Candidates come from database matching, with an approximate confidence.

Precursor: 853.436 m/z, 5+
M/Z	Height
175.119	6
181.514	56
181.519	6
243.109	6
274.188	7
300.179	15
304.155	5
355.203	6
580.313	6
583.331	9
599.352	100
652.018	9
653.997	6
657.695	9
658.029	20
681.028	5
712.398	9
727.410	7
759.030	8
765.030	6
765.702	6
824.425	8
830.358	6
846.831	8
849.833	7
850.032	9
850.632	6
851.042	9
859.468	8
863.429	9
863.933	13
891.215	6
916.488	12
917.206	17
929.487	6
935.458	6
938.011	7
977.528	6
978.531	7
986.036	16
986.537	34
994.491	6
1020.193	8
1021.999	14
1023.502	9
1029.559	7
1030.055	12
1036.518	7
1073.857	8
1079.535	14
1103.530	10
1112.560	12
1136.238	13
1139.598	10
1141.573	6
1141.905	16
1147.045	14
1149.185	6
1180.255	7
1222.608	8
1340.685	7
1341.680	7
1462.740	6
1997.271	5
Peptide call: KGVELNAFGLEEYKM[+15.9949]PYGYSPLLVAHPDTVSNQPEVVR
How sure: 0.99
PTMs: oxidation on M15
Molecular formula: C193H296N48O59S
Intensity explained: 59%
Bond coverage: 17 of 37
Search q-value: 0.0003
Source protein: Thiamine pyrimidine synthase (CHLRE_07g332450v5, A8IGU4)
Residues: 181-218
Fragment matches: y1 at 175.119, internal NQ at 243.109, y2 at 274.188, y5^2 at 300.179, y6-H2O^2 at 355.203, y5 at 599.352, y18^3 at 657.695, y18^3 isotope at 658.029, b7 at 712.398, y6 at 727.410, b20^3 at 765.030, y15^2 at 824.425, prec-H2O^5 at 849.833, prec-NH3^5 at 850.032, b8 at 859.468, b15^2 at 863.429, b15^2 isotope at 863.933, b9 at 916.488, y18-NH3^2 at 977.528, y18^2 at 986.036, y18^2 isotope at 986.537, b18^2 at 1021.999, b29^3 at 1079.535, b19^2 at 1103.530, b30^3 at 1112.560, y21^2 at 1139.598, b31^3 at 1141.573, b31^3 isotope at 1141.905, b20^2 at 1147.045, y12 at 1340.685, y12 isotope at 1341.680

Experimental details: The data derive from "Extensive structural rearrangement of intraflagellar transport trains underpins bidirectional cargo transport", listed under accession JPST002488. organism=Chlamydomonas reinhardtii. Experimental condition: strain: CC-4422 (dhc1b-3, mt+); genotype: dhc1b-3 temperature-sensitive dynein-2 heavy chain mutant; material: cilia; treatment: 34 °C for 10 hours, in situ DSSO cross-linking; medium: Tris-acetate-phosphate (TAP); extract: DSSO cross-linked peptides, size exclusion chromatography fraction; fraction: SEC B2. The peptides result from digestion with trypsin. The instrument was Orbitrap Eclipse.